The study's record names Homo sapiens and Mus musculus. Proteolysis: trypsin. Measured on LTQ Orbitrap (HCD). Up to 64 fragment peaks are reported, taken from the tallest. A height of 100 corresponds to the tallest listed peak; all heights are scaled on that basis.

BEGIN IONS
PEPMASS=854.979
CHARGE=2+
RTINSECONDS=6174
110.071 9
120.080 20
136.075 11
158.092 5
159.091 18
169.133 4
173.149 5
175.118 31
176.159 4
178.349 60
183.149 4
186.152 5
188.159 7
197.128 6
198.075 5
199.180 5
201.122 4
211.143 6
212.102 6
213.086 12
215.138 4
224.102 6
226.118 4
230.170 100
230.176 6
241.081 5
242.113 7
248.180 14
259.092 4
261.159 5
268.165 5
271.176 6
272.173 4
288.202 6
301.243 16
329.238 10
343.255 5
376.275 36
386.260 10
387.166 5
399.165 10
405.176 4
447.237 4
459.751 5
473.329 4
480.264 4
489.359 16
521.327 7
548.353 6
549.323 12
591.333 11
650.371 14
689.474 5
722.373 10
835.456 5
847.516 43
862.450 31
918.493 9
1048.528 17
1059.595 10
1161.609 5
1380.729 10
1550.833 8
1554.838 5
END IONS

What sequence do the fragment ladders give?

Precursor neutral mass is 1707.943 Da (m/z 854.979, charge state 2+).

y ladder, read from the C-terminal end, beginning with water plus a proton (19.018):
y1 175.118: +156.100 = R
y2 288.202: +113.084 = L/I
y4 548.353: +260.151 = maybe F + L/I; order not shown
y6 847.516: +299.163 = maybe L/I + W; order not shown
y8 1059.595: +212.079 = maybe D + P; order not shown
y ion 1380.729: +321.134 = a gap (residues unknown)
Delta mass, final y ion to intact peptide (MH+): 328.22 = V with the terminal +229.16

b fragments, read from the N-terminus, starting with one proton (1.007):
b1 329.238: +328.231 = V with the terminal +229.16
b2 386.260: +57.022 = G
b3 549.323: +163.063 = Y
b4 650.371: +101.048 = T
b6 862.450: +212.079 = maybe D + P; order not shown
b7 1048.528: +186.078 = W
b8 1161.609: +113.081 = L/I

These singly charged ions give only part of the sequence: (tmt)-VGYT[212.079 Da]WL[260.151 Da]LR. L is written for L/I.

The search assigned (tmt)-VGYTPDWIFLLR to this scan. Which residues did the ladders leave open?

The gap of 212.079 is PD, calculated 212.080.
The gap of 260.151 is FL, calculated 260.152.
The peptide's calculated mass is 1707.955 Da.

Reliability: 0.99
What each peak is: 175.12 [y1+] | 288.20 [y2+] | 548.35 [y4+] | 847.52 [y6+] | 1059.60 [y8+] | 1380.73 [y11+] | 329.24 [b1+] | 386.26 [b2+] | 549.32 [b3+] | 650.37 [b4+] | 862.45 [b6+] | 1048.53 [b7+] | 1161.61 [b8+] | 158.09 [y1-NH3+] | 271.18 [y2-NH3+] | 301.24 [a1+] | 521.33 [a3+] | 399.17 [int(PDW)] | 447.24 [int(WIF)] | 120.08 [imm F] | 136.08 [imm Y] | 159.09 [imm W] | 230.17 [cleaved tag]